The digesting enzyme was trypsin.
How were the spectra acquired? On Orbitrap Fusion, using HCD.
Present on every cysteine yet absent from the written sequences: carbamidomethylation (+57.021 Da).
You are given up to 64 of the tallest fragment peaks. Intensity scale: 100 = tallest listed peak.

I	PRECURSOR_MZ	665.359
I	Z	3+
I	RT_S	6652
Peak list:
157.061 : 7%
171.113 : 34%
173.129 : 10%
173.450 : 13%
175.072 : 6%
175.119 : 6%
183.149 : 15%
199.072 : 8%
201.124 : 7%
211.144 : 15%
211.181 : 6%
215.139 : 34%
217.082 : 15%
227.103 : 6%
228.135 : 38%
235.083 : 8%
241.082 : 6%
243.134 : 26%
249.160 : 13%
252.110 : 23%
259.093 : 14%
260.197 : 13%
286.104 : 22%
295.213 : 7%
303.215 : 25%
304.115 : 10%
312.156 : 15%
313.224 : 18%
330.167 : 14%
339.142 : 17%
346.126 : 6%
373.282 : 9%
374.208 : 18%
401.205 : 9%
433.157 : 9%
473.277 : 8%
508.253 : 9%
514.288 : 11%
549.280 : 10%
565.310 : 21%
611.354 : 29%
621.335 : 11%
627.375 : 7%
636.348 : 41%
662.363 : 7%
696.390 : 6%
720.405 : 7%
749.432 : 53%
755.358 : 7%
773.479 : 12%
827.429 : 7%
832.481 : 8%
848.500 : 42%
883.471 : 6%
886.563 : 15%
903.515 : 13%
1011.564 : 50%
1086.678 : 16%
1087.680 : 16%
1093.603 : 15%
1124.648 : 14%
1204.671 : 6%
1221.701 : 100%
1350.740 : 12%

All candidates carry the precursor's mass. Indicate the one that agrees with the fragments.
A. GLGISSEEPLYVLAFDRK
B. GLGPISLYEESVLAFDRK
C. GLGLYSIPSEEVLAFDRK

Choose A, GLGISSEEPLYVLAFDRK.

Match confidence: confident
Peak assignments:
y2	303.215
y4	565.310
y5	636.348
y6	749.432
y7	848.500
y8	1011.564
y9	1124.648
y10	1221.701
y10++	611.354
y11	1350.740
y14++	827.429
b2	171.113
b3	228.135
y10-NH3	1204.671
b8-H2O	755.358
int SS-H2O	157.061
int IS-CO	173.129
int SS	175.072
int PL-CO	183.149
int SE-H2O	199.072
int IS	201.124
int PL	211.144
int SE	217.082
int EP	227.103
int EE-H2O	241.082
int EE	259.093
int SSE-H2O	286.104
int SSE	304.115
int SEE	346.126
int PLY	374.208
int SSEE	433.157
int PLYV	473.277
Apparently also in the isolation window: IESILDTAILIK, charge 2, m/z 664.90; its peaks: b2 243.134, y2 260.197, b3 330.167, y3 373.282, y7 773.479, y8 886.563, y10 1086.678